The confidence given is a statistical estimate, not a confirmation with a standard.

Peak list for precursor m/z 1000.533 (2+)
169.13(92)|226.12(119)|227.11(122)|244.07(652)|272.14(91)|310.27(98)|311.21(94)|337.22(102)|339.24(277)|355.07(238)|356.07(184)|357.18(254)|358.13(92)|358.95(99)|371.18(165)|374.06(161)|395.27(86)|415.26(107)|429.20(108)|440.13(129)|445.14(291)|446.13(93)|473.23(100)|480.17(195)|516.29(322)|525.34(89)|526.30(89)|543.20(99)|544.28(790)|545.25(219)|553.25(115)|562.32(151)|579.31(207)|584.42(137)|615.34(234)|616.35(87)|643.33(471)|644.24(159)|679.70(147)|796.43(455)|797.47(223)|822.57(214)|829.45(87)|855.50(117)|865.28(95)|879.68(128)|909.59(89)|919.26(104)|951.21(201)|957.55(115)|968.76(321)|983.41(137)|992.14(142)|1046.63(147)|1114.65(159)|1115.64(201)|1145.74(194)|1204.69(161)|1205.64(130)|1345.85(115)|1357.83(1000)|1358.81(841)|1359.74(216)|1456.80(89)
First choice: VPEM[Oxidation]AVPDVHLPDVQLPK
Confidence in the match: 99%
Theoretical neutral mass: 1999.0448 Da | Matched intensity: 64% | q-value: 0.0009 | Protein's organism: Mus musculus | Residues whose order the peaks leave open: P2-M4, P7-D8, P12-D13, V14-Q15, P17-K18
Explained peaks:
169.13,a2
226.12,y2-H2O
227.11,y2-NH3
244.07,y2
339.24,y3-H2O
357.18,y3
445.14,a4
473.23,b4
516.29,a5
526.30,b5-H2O
544.28,b5
545.25,b5 13C
584.42,y5
615.34,a6
643.33,b6
644.24,b6 13C
679.70,y12++
796.43,y7
797.47,y7 13C
822.57,b15++
855.50,b8
909.59,y8
951.21,y17++
1046.63,y9
1145.74,y10
1204.69,b11
1205.64,b11 13C
1357.83,y12
1358.81,y12 13C
1456.80,y13

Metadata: This sample is of Mus musculus origin. The protease here was trypsin. Setup: Orbitrap Fusion Lumos, HCD. Fragments were measured at unit resolution, so match them within 0.5 m/z.